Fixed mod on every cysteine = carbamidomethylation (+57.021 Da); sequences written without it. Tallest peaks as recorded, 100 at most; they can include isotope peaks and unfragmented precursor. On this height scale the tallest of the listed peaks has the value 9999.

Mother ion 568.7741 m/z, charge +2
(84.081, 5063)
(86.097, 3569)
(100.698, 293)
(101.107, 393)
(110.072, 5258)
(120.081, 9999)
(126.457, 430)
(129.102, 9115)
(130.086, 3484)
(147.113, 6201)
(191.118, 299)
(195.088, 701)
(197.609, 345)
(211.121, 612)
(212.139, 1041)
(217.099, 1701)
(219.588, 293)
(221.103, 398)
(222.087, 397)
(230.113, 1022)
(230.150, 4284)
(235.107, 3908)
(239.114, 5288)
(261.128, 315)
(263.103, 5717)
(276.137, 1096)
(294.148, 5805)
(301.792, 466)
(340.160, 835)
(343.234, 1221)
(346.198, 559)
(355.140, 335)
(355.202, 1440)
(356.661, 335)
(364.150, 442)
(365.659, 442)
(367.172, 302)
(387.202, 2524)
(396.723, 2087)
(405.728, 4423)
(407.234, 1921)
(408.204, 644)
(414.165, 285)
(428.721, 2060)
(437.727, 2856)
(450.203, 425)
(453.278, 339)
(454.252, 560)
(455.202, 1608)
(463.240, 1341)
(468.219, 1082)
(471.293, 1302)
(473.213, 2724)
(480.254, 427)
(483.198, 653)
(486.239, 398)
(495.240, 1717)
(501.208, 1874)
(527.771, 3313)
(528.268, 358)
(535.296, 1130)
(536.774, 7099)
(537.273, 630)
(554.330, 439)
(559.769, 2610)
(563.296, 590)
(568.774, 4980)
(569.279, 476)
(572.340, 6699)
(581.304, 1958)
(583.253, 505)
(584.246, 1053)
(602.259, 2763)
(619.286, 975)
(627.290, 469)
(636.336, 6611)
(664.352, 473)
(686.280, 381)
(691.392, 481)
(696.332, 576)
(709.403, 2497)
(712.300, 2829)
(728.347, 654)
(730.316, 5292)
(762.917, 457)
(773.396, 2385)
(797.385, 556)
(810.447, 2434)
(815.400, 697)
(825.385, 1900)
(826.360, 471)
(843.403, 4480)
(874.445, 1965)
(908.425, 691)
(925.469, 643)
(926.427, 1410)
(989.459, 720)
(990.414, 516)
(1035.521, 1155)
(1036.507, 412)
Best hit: FDTHTQIM(+15.99)K
Conf.: 99%
Formula: C49H77N13O16S; Share of listed intensity explained: 85%; Bonds covered: 8 of 8; Organism: Sordaria macrospora; Order not fixed by the main ion series: none
Fragment assignments:
- 147.11: y1
- 294.15: y2
- 407.23: y3
- 535.30: y4
- 636.34: y5
- 773.40: y6
- 387.20: y6^2+
- 874.45: y7
- 437.73: y7^2+
- 989.46: y8
- 495.24: y8^2+
- 263.10: b2
- 364.15: b3
- 501.21: b4
- 602.26: b5
- 730.32: b6
- 365.66: b6^2+
- 843.40: b7
- 129.10: y1-H2O
- 130.09: y1-NH3
- 230.15: y2-CH4SO
- 276.14: y2-H2O
- 343.23: y3-CH4SO
- 471.29: y4-CH4SO
- 572.34: y5-CH4SO
- 709.40: y6-CH4SO
- 355.20: y6-CH4SO^2+
- 810.45: y7-CH4SO
- 405.73: y7-CH4SO^2+
- 428.72: y7-H2O^2+
- 925.47: y8-CH4SO
- 463.24: y8-CH4SO^2+
- 486.24: y8-H2O^2+
- 483.20: b4-H2O
- 584.25: b5-H2O
- 712.30: b6-H2O
- 356.66: b6-H2O^2+
- 825.39: b7-H2O
- 826.36: b7-NH3
- 235.11: a2
- 473.21: a4
- 815.40: a7
- 536.77: parent-CH4SO^2+
- 559.77: parent-H2O^2+
- 568.77: parent^2+
- 211.12: int(TH-CO)
- 221.10: int(TH-H2O)
- 230.11: int(TQ)
- 239.11: int(TH)
- 261.13: int(IM(+15.99))
- 340.16: int(THT)
- 367.17: int(HTQ)
- 468.22: int(THTQ)
- 480.25: int(HTQI)
- 84.08: imm(K-NH3)
- 86.10: imm(L/I)
- 101.11: imm(K)
- 110.07: imm(H)
- 120.08: imm(F)
- 537.27: parent-CH4SO^2+ iso1
- 569.28: parent^2+ iso1

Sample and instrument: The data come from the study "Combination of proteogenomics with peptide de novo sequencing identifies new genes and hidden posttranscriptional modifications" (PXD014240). The analysed material came from Sordaria macrospora. Sample details: strain: R19027 (wild type); genotype: wild type; genome: PRJNA391581; material: mycelium; time: 7 days; medium: BMM liquid medium; method: trypsin digestion, pH 8. The peptides come from proteins digested with trypsin.